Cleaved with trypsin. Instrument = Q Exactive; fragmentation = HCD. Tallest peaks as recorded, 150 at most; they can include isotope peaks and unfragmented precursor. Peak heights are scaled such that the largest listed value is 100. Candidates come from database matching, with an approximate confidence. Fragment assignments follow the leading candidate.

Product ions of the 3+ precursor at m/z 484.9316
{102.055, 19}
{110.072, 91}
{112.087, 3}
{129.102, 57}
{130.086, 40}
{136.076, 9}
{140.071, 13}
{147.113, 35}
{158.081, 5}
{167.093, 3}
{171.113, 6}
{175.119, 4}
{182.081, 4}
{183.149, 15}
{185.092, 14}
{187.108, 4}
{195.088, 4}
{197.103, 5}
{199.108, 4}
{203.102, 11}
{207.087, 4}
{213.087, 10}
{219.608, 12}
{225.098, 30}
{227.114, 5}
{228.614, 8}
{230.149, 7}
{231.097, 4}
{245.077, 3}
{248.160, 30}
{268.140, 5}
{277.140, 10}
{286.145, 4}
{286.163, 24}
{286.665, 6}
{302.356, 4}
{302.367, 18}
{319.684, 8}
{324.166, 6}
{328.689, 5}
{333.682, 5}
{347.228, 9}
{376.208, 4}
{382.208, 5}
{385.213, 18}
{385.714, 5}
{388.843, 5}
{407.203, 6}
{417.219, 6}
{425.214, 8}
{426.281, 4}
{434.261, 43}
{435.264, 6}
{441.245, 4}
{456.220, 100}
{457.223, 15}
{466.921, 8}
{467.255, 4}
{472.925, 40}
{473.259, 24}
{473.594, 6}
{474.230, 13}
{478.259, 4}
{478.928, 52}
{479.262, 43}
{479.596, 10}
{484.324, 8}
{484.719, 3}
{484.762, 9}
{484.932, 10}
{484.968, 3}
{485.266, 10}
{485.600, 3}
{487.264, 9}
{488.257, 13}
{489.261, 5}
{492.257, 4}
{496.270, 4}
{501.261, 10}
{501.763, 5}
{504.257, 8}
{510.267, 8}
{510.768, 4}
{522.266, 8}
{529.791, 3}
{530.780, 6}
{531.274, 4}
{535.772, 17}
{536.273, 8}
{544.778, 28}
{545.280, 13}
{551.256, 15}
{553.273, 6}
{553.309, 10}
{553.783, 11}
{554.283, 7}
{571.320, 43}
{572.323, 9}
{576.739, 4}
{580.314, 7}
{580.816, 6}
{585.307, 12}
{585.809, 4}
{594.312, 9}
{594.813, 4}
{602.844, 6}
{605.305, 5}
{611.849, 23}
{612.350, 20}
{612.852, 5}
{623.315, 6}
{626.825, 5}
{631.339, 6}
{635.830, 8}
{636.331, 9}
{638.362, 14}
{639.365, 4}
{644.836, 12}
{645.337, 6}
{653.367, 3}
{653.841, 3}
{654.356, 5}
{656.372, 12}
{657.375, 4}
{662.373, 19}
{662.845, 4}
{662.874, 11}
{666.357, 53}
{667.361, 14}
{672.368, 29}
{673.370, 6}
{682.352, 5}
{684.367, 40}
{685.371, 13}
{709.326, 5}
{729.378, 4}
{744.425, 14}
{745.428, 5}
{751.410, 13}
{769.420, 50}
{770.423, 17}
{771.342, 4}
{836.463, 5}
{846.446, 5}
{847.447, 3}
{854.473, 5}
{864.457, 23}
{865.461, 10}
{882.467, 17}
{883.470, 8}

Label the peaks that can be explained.
m/z 147.113: y1 +K
m/z 248.160: y2 +T
m/z 347.228: y3 +V
m/z 434.261: y4 +S
m/z 571.320: y5 +H
m/z 286.163: y5^2+
m/z 672.368: y6 +T
m/z 769.420: y7 +P
m/z 385.213: y7^2+
m/z 611.849: y11^2+
m/z 662.373: y12^2+ +T
m/z 231.097: b2 +ET
m/z 474.230: b4 +SR
m/z 286.145: b5^2+ +P
m/z 684.367: b6 +L
m/z 882.467: b8 +PT
m/z 510.267: b9^2+ +H
m/z 553.783: b10^2+ +S
m/z 653.841: b12^2+ +VT
m/z 129.102: y1-H2O
m/z 130.086: y1-NH3
m/z 230.149: y2-H2O
m/z 553.309: y5-H2O
m/z 654.356: y6-H2O
m/z 751.410: y7-H2O
m/z 376.208: y7-H2O^2+
m/z 602.844: y11-H2O^2+
m/z 653.367: y12-H2O^2+
m/z 213.087: b2-H2O
m/z 456.220: b4-H2O
m/z 228.614: b4-H2O^2+
m/z 553.273: b5-H2O
m/z 277.140: b5-H2O^2+
m/z 666.357: b6-H2O
m/z 333.682: b6-H2O^2+
m/z 382.208: b7-H2O^2+
m/z 864.457: b8-H2O
m/z 501.261: b9-H2O^2+
m/z 544.778: b10-H2O^2+
m/z 594.312: b11-H2O^2+
m/z 644.836: b12-H2O^2+
m/z 102.055: a1
m/z 203.102: a2
m/z 656.372: a6
m/z 854.473: a8
m/z 478.928: prec-H2O^3+
m/z 484.932: prec^3+
m/z 171.113: int PT-CO
m/z 187.108: int SV
m/z 197.103: int HS-CO
m/z 199.108: int PT
m/z 207.087: int HS-H2O
m/z 225.098: int HS
m/z 324.166: int HSV
m/z 425.214: int THSV
m/z 522.266: int PTHSV
m/z 623.315: int PTHSVT
m/z 110.072: Imm-H
m/z 112.087: Imm-R-NH3
m/z 286.665: y5^2+ isotope
m/z 385.714: y7^2+ isotope
m/z 435.264: y4 isotope
m/z 457.223: b4-H2O isotope
m/z 479.262: prec-H2O^3+ isotope
m/z 479.596: prec-H2O^3+ 2nd isotope
m/z 485.266: prec^3+ isotope
m/z 485.600: prec^3+ 2nd isotope
m/z 501.763: b9-H2O^2+ isotope
m/z 510.768: b9^2+ isotope
m/z 545.280: b10-H2O^2+ isotope
m/z 554.283: b10^2+ isotope
m/z 572.323: y5 isotope
m/z 594.813: b11-H2O^2+ isotope
m/z 612.350: y11^2+ isotope
m/z 612.852: y11^2+ 2nd isotope
m/z 645.337: b12-H2O^2+ isotope
m/z 657.375: a6 isotope
m/z 662.874: y12^2+ isotope
m/z 667.361: b6-H2O isotope
m/z 673.370: y6 isotope
m/z 685.371: b6 isotope
m/z 770.423: y7 isotope
m/z 865.461: b8-H2O isotope
m/z 883.470: b8 isotope

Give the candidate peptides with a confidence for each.
1. ETSRPLPTHSVTK, high

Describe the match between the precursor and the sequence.
Calculation gives m/z 484.9317, hence an error of -0.2 ppm.